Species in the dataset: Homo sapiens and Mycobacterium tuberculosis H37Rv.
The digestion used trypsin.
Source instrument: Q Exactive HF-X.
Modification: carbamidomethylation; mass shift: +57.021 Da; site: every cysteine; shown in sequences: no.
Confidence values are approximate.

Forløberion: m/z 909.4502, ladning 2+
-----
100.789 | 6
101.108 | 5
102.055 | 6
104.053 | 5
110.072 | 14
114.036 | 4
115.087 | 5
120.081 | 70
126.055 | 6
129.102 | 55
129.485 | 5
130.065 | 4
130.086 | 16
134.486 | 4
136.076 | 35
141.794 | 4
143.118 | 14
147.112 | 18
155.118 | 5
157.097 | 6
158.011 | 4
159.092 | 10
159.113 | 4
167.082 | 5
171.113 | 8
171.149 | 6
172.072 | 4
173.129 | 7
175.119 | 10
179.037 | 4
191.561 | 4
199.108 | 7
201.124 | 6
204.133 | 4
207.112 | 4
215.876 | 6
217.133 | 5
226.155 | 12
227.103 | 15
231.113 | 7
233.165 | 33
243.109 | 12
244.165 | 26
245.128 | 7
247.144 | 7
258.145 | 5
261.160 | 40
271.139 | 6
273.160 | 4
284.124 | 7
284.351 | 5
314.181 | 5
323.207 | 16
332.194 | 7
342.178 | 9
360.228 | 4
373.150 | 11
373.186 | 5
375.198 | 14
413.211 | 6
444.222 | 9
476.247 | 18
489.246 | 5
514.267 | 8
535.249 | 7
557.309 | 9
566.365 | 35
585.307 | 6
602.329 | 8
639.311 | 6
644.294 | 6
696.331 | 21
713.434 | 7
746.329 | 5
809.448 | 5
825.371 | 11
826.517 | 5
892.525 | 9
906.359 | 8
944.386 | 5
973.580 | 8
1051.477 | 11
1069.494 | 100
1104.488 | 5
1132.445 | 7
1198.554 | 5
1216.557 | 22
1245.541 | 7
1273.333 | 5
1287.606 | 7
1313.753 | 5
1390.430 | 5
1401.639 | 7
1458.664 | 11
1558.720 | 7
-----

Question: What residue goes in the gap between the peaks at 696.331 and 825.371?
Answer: A residue mass of 129.043, that of glutamate (E), matches the observed gap of 129.040.

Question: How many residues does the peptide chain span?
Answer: Peptide length = 18 residues.

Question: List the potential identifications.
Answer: IFVGNAFPFEGYTGGGGK (near certain)

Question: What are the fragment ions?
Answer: 101.108 (immonium K); 102.055 (immonium E); 120.081 (immonium F); 129.102 (y1-H2O+); 130.086 (y1-NH3+); 136.076 (immonium Y); 147.112 (y1+); 157.097 (internal VG); 172.072 (internal GN); 204.133 (y2+); 217.133 (internal FP-CO); 233.165 (a2+); 243.109 (internal GNA); 245.128 (internal FP); 247.144 (internal FV); 261.160 (b2+); 271.139 (internal VGN); 342.178 (internal VGNA); 360.228 (b3+); 375.198 (y5+); 476.247 (y6+); 514.267 (b5-NH3+); 535.249 (y11++); 585.307 (b6-NH3+); 602.329 (b6+); 639.311 (y7+); 644.294 (y13++); 696.331 (y8+); 825.371 (y9+); 1051.477 (y11-H2O+); 1069.494 (y11+); 1198.554 (y12-H2O+); 1216.557 (y12+); 1287.606 (y13+); 1401.639 (y14+); 1458.664 (y15+)

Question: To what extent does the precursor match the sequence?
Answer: The theoretical m/z is 909.4465, which gives an error of +4.1 ppm.

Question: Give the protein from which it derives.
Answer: Long-chain-fatty-acid--CoA ligase FadD13 (fadD2, P95227, Mycobacterium tuberculosis), residues 417 to 434.

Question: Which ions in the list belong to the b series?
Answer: b2, b3 and b6.

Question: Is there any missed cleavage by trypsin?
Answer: Missed sites: 0.